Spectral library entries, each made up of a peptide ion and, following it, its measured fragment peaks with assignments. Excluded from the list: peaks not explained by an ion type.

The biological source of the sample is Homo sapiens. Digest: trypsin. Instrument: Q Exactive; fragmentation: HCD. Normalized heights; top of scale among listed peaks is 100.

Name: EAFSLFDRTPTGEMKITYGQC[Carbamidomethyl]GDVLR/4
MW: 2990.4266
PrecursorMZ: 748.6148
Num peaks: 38
102.0552 11 a1
104.0531 6 M immonium
120.0808 100 F immonium
133.0428 8 C(cam) immonium
136.0754 25 Y immonium
173.0919 34 a2
173.1283 13 int(SL-28)
175.1188 17 y1
183.0763 15 b2-18
201.0867 28 b2
201.1232 9 int(SL)
207.1125 15 int(FS-28)
217.0968 12 int(FS-18)
235.1078 8 int(FS)
260.1425 11 int(MK)
288.2023 7 y2
330.1448 11 b3-18
387.2706 20 y3
389.1811 10 int(EMK)
417.1761 19 b4-18
559.3192 28 y5
705.3650 8 y12^2
719.3480 40 y6
766.3725 6 y20^3
770.8801 6 y13^2
815.3930 15 y21^3
815.7264 29 y21^3 13C
847.4076 12 y7
853.0859 8 y22^3
882.0969 13 y23^3
887.4023 7 y8-17
904.4261 63 y8
931.1183 6 y24^3
1049.5029 7 b9-18
1067.4916 43 y9
1151.5167 6 y10-17
1168.5387 80 y10
1281.6223 31 y11
Reliability: very strong

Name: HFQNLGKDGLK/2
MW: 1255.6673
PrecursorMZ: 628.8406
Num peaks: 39
110.0713 100 H immonium
120.0807 10 F immonium
129.1020 31 y1-18
130.0860 13 y1-17
147.1124 25 y1
186.1234 4 int(GK)
257.1390 58 a2
260.1964 4 y2
276.1335 6 int(FQ)
285.1339 71 b2
317.2177 27 y3
390.1759 3 int(FQN)
395.1819 19 b3-18
413.1922 6 b3
414.2337 3 y4-18
432.2444 11 y4
461.7293 4 b8-18^2
470.7347 3 b8^2
499.2426 8 b9^2
527.2352 9 b4
555.7882 3 b10^2
560.3056 9 y10^2
617.3602 19 y6
619.8338 20 precursor-18^2
640.3174 16 b5
697.3382 9 b6
730.4436 11 y7
825.4357 6 b7
844.4860 26 y8
922.4506 8 b8-18
940.4605 12 b8
954.5331 13 y9-18
955.5185 36 y9-17
972.5436 41 y9
997.4747 3 b9
1082.5719 4 a10
1101.5958 4 y10-18
1110.5675 9 b10
1119.6119 49 y10
Reliability: very strong

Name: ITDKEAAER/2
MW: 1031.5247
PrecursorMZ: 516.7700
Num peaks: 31
102.0551 7 E immonium
112.0870 8 R-17 immonium
115.0866 15 int(AA-28)
143.0813 13 int(AA)
158.0919 5 y1-17
175.1187 41 y1
187.1438 38 a2
197.1282 7 b2-18
215.1387 18 b2
217.0815 6 int(TD)
240.1340 8 int(KE-18)
244.1290 23 int(DK)
258.1445 9 int(KE)
304.1610 32 y2
343.6762 8 y6-17^2
345.1763 6 int(TDK)
352.1896 31 y6^2
375.1983 13 y3
409.7029 24 y7^2
446.2348 59 y4
451.2210 18 y8-18^2
460.2265 93 y8^2
474.2195 6 int(TDKE)
507.7631 15 precursor-18^2
557.2660 8 y5-18
575.2770 88 y5
587.3029 7 b5
703.3712 53 y6
801.3721 6 y7-17
818.3976 100 y7
919.4456 57 y8
Reliability: very strong

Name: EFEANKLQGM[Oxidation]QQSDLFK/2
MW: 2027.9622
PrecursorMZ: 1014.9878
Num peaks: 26
129.1021 85 y1-18
130.0859 21 y1-17
147.1125 63 y1
249.1228 24 a2
259.1074 27 b2-18
277.1542 46 y2-17
294.1809 72 y2
388.1494 37 b3-18
406.1604 30 b3
407.2641 40 y3
459.1850 24 b4-18
609.3235 41 y5
737.3842 20 y6
814.4072 58 b7-18
832.4185 56 b7
942.4651 29 b8-18
960.4750 41 b8
982.9863 97 precursor-64^2
1005.4973 73 y9-64
1006.4768 100 precursor-17^2
1069.4941 68 y9
1133.5604 36 y10-64
1180.5289 35 y10-17
1197.5581 51 y10
1246.6423 53 y11-64
1310.6377 63 y11
Reliability: very strong

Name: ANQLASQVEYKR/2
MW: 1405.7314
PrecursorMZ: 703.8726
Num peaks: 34
101.0711 34 Q immonium
158.0914 2 a2
169.0601 5 b2-17
175.1187 25 y1
186.0870 18 b2
214.1541 6 int(QL-28)
242.1490 6 int(QL)
243.1075 6 int(NQ)
286.1500 3 a3
297.1183 13 b3-17
314.1450 44 b3
399.2339 5 a4
410.2021 5 b4-17
427.2300 15 b4
466.2763 15 y3
481.2388 3 b5-17
490.7601 3 y8^2
498.2651 5 b5
547.3003 5 y9^2
595.3178 14 y4
602.3256 12 y10-18^2
611.3305 5 y10^2
668.3505 5 y11^2
694.3862 16 y5
694.8610 6 precursor-18^2
822.4450 11 y6
892.4559 2 y7-17
909.4754 68 y7
962.5026 6 y8-18
963.4860 6 y8-17
980.5128 100 y8
1093.5967 46 y9
1204.6290 3 y10-17
1221.6549 10 y10
Reliability: very strong